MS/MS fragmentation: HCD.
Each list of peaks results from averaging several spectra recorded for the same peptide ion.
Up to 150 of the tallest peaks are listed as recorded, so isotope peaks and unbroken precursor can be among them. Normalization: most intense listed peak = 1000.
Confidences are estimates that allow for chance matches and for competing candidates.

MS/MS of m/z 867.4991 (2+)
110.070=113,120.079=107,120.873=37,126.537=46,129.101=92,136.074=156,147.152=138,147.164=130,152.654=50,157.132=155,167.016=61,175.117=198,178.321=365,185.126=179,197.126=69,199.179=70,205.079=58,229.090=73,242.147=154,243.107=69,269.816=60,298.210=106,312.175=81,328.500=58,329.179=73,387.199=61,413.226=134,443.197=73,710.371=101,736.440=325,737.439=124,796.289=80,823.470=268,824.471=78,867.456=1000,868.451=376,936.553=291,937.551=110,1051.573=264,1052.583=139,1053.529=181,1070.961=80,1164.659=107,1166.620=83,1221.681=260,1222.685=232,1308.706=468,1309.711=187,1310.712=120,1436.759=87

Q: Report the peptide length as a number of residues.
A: Residue count: 16.

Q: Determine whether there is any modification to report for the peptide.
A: No, there is none to report.

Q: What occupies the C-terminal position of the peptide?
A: Arginine (R)

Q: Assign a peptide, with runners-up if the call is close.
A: ALIQSGLDLSPIITHR - very strong

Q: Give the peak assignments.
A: 175.117 y1, 312.175 y2, 736.440 y6, 823.470 y7, 936.553 y8, 1051.573 y9, 1164.659 y10, 1221.681 y11, 1308.706 y12, 1436.759 y13, 185.126 b2, 298.210 b3, 710.371 y13-NH3++, 157.132 a2, 242.147 int IQ, 329.179 int IQS, 110.070 H immonium, 737.439 y6 iso1, 824.471 y7 iso1, 937.551 y8 iso1, 1052.583 y9 iso1, 1222.685 y11 iso1, 1309.711 y12 iso1, 1310.712 y12 iso2

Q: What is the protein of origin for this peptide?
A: L-threonine 3-dehydrogenase (tdh, P07913), residues 300 to 315.